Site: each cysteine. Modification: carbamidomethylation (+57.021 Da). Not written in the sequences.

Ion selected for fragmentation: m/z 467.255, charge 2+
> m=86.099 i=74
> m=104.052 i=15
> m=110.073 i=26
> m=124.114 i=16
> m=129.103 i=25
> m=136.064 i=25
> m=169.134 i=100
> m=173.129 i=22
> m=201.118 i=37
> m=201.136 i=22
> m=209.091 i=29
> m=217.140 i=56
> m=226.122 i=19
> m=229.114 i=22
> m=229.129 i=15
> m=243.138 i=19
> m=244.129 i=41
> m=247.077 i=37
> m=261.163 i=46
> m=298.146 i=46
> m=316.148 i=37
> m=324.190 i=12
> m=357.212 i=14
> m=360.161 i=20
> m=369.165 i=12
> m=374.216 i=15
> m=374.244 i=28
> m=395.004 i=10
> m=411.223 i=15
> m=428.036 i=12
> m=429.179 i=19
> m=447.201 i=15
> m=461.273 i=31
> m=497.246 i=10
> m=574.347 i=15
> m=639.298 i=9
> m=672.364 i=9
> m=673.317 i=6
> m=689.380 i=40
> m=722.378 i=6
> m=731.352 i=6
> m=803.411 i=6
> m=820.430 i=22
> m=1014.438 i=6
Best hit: LMDLSINK (0.99)
Formula: C40H72N10O13S; Backbone bonds with an ion: 5 of 7; Measured neutral mass: 932.495 Da
Fragment annotation: imm. L/I 86.099, a2 217.140, y2-NH3 244.129, y6 689.380, y4 461.273, y3 374.244, y1-H2O 129.103, y7 820.430, b3 360.161, imm. M 104.052, y5 574.347, y3-NH3 357.212, y6-NH3 672.364, y7-NH3 803.411

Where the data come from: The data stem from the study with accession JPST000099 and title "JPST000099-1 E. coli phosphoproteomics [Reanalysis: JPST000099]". Origin (species): Escherichia coli. Experimental condition: extract: phosphopeptide enrichment. Proteolysis: trypsin. The instrument in this experiment was TripleTOF 5600.